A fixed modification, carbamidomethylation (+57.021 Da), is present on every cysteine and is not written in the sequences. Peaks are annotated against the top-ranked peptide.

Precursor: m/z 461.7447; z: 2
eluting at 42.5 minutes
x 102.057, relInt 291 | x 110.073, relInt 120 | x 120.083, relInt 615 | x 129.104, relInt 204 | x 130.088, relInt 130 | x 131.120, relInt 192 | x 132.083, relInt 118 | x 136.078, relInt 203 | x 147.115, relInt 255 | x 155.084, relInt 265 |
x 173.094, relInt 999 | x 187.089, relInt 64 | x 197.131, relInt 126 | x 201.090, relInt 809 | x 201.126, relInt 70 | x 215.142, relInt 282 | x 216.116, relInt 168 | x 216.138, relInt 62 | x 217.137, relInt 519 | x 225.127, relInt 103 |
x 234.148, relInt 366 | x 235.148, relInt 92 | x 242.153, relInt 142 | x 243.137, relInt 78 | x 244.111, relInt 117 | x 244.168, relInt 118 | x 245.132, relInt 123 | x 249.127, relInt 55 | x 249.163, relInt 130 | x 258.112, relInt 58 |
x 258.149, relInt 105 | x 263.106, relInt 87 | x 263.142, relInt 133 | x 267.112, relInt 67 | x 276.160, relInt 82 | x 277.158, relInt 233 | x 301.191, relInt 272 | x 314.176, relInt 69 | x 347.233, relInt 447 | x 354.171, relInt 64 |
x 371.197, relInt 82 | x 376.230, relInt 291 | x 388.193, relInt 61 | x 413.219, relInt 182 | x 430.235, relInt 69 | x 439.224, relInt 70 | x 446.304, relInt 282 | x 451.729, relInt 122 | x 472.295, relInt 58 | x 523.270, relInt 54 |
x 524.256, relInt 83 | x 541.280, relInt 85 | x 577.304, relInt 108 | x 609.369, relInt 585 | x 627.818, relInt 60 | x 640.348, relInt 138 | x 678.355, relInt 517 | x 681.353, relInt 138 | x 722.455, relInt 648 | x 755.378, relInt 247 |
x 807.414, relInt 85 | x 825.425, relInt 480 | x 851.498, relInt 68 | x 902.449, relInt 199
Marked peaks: 102.057 (imm E), 120.083 (imm F), 129.104 (y1-H2O+), 130.088 (y1-NH3+), 147.115 (y1+), 217.137 (a2+), 244.168 (y2+), 245.132 (b2+), 301.191 (y3+), 413.219 (y7++), 430.235 (y4+), 577.304 (y5+), 678.355 (y6+), 807.414 (y7-H2O+), 825.425 (y7+)
Sequences that fit:
1) PFTFEGPK - 99%
Precursor error: +16.5 ppm; Share of listed intensity explained: 30%; Bonds covered: 7 of 7; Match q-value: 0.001; Neutral mass: 921.475 Da

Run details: Sample conditions: material: bacterial cells; medium: meat simulation medium; time: exponential growth phase. The peptides come from proteins digested with trypsin. Recorded with HCD fragmentation (instrument: Q Exactive HF-X).